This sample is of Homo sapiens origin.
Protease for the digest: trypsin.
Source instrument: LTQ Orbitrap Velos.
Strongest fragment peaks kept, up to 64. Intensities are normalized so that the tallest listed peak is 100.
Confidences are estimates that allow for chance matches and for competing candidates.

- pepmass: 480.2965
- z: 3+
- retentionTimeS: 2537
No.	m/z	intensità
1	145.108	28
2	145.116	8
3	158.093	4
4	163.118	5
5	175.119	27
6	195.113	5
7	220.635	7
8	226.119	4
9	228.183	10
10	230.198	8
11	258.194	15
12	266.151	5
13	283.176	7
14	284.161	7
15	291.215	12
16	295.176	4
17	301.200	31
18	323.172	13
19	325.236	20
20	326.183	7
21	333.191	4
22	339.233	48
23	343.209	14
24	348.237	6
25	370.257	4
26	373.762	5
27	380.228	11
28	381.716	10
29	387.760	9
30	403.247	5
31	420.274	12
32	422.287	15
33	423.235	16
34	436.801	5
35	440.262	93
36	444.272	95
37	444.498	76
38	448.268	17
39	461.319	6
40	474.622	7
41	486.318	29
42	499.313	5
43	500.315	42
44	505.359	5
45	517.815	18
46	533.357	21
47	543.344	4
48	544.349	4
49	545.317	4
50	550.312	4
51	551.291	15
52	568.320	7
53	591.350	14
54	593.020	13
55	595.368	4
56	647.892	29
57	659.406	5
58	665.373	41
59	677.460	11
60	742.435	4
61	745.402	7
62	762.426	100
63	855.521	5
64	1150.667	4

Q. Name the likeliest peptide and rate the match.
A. (itraq4)-LFK(itraq4)PPQPPAR (very high)

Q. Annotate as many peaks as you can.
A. intact tag (145.108), y1-NH3 (158.093), y1 (175.119), int PP (195.113), y4^2 (220.635), int PQ (226.119), a1 (230.198), b1 (258.194), int PPA (266.151), int PPQ (323.172), y3-NH3 (326.183), y6^2 (333.191), b3^2 (339.233), y3 (343.209), int K(itraq4)P (370.257), y7^2 (381.716), b4^2 (387.760), int FK(itraq4) (420.274), y4-NH3 (423.235), y4 (440.262), parent-NH3^3 (474.622), b6^2 (500.315), y8^2 (517.815), y5-NH3 (551.291), y5 (568.320), y9^2 (591.350), int K(itraq4)PPQ (595.368), y6 (665.373), b3 (677.460), y7-NH3 (745.402), y7 (762.426)

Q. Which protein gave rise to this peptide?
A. Eukaryotic translation initiation factor 3 subunit H (EIF3H, O15372), residues 304 to 313.

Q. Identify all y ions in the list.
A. y1, y3, y4, y5, y6, y7, y8 and y9.

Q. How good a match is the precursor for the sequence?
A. The m/z should be 480.2973 in theory, so the error is -1.6 ppm.